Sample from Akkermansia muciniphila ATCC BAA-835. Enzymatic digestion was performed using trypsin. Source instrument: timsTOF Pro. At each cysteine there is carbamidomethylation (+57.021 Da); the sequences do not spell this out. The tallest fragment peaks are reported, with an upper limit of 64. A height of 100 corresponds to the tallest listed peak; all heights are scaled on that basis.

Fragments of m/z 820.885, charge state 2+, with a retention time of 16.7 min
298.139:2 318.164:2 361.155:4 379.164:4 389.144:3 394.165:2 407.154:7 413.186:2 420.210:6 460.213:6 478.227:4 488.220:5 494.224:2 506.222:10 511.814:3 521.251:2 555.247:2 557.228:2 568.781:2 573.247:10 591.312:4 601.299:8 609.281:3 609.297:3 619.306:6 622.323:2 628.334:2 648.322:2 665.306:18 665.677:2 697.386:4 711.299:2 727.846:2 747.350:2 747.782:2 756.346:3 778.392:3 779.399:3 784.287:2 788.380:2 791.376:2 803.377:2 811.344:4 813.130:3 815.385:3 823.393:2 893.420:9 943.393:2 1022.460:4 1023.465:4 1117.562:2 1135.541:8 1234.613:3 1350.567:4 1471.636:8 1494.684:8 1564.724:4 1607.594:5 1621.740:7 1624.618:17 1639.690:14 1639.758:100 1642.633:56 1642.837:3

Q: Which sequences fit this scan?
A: EGGYVLEDLGSTN(+0.98)GTK [high]

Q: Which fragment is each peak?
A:
| m/z | ion |
|---|---|
| 389.144 | b4-H2O |
| 407.154 | b4 |
| 420.210 | y4 |
| 478.227 | a5 |
| 506.222 | b5 |
| 521.251 | y5 |
| 591.312 | a6 |
| 601.299 | b6-H2O |
| 609.297 | y12-NH3^2 |
| 619.306 | b6 |
| 665.306 | y7 |
| 727.846 | y14^2 |
| 747.350 | y15-H2O^2 |
| 778.392 | y8 |
| 779.399 | y8 13C |
| 893.420 | y9 |
| 1022.460 | y10 |
| 1023.465 | y10 13C |
| 1135.541 | y11 |
| 1234.613 | y12 |

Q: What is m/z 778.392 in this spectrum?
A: The identity of the m/z 778.392 peak is y8: the last 8 residues (LGSTNGTK), charge 1+.

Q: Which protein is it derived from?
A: FHA domain containing protein (Amuc_0726, B2UQ28), residues 54 to 69.